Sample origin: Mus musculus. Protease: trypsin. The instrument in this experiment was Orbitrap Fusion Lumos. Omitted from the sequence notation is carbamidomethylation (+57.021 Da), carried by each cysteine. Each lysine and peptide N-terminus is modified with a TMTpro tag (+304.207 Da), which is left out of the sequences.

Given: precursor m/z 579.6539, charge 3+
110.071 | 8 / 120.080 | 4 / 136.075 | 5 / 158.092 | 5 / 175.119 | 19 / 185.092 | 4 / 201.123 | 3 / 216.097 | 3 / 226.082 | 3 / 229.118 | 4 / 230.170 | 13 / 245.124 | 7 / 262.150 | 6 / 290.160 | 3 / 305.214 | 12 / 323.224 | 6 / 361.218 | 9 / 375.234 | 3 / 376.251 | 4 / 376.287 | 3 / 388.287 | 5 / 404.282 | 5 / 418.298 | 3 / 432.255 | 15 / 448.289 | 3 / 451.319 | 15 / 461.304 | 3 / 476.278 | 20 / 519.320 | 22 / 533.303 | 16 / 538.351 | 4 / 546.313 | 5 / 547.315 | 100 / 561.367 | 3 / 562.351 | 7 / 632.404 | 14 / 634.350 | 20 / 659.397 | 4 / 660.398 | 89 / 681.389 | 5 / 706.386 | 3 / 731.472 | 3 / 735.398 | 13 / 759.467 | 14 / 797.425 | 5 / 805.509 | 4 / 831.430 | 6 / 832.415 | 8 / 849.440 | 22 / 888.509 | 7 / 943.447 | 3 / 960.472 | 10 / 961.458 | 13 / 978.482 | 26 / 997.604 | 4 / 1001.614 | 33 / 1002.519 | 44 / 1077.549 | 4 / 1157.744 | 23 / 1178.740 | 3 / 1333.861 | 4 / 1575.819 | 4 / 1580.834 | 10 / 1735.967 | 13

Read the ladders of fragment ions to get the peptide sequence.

Taking the precursor at m/z 579.6539 with its charge of 3+, we get a neutral mass of 1735.940 Da.

The y-ion series, read from the C-terminus, with a start of 19.018 (water plus a proton):
y1 175.119: +156.101 = R
y2 262.150: +87.031 = S
y3 375.234: +113.084 = L/I
y4 432.255: +57.021 = G
y5 533.303: +101.048 = T
y6 634.350: +101.047 = T
y7 735.398: +101.048 = T
y8 849.440: +114.042 = N
y9 978.482: +129.042 = E
y10 1077.549: +99.067 = V
Remainder from the last y ion to MH+: 659.40 = residues left unassigned

b ladder, read from the N-terminal end, beginning with a proton (1.007):
b? 476.278: +475.271 = maybe G + N, after taking off the terminal +304.21; order not shown
b? 547.315: +71.037 = A
b? 660.398: +113.083 = L/I
b? 759.467: +99.069 = V
b? 888.509: +129.042 = E

What the steps support is <475.271>ALVENTTTGLSR; they leave the rest open. Mass does not tell L from I, so L stands for either.

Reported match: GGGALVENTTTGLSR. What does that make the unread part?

475.271: (tmtpro)-GGG, 475.272 by calculation
Peptide mass: 1735.939 Da (calculated).

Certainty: very strong
Annotation:
175.119  y1
262.150  y2
375.234  y3
432.255  y4
533.303  y5
634.350  y6
735.398  y7
849.440  y8
978.482  y9
1077.549  y10
476.278  b3
547.315  b4
660.398  b5
759.467  b6
888.509  b7
158.092  y1-NH3
245.124  y2-NH3
831.430  y8-H2O
832.415  y8-NH3
960.472  y9-H2O
961.458  y9-NH3
519.320  a4
632.404  a5
731.472  a6
201.123  internal LS
216.097  internal NT
229.118  internal VE
305.214  intact tag